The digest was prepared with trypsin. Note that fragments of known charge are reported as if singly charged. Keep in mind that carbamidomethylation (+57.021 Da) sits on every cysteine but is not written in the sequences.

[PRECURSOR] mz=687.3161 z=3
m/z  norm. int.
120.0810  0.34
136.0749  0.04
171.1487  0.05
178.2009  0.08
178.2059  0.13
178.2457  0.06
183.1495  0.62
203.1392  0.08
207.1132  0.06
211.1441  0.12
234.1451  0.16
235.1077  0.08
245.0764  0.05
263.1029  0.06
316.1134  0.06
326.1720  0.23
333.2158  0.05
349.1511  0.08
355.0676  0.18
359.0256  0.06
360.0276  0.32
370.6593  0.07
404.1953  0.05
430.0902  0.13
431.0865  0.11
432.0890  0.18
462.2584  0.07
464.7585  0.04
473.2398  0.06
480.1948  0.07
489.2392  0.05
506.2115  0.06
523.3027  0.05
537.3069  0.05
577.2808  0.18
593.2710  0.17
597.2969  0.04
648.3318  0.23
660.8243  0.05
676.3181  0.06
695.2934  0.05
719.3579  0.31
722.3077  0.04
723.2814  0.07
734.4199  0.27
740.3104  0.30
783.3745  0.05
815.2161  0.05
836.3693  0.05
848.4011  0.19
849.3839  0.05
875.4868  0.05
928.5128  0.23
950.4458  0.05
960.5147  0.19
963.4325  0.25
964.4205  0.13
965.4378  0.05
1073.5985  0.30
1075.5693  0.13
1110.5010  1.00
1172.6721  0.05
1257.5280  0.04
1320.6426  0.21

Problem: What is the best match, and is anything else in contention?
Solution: {"FSNMLM(ox)PIFDEAADEVSK": "98%"}

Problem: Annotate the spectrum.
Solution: 120.0810 = imm(F); 183.1495 = int PI-CO; 207.1132 = a2; 211.1441 = int PI; 234.1451 = y2; 235.1077 = b2; 245.0764 = int DE; 263.1029 = int FD; 316.1134 = int DEA; 333.2158 = y3; 349.1511 = b3; 462.2584 = y4; 473.2398 = int PIFD; 480.1948 = b4; 506.2115 = int NMLM(ox); 577.2808 = y5; 593.2710 = b5; 648.3318 = y6; 660.8243 = y12^2; 676.3181 = b6-CH4SO; 719.3579 = y7; 722.3077 = b6-H2O; 723.2814 = b6-NH3; 740.3104 = b6; 848.4011 = y8; 950.4458 = b8; 963.4325 = y9; 1110.5010 = y10; 1320.6426 = y12

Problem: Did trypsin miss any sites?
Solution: No site was missed.

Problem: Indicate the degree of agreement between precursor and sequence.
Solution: The calculated value is m/z 687.3166, and the resulting error is -0.7 ppm.

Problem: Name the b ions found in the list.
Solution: b2, b3, b4, b5, b6 and b8.

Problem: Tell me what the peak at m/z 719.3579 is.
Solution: Assignment for m/z 719.3579: y7, i.e. the last 7 residues (AADEVSK), charge 1+.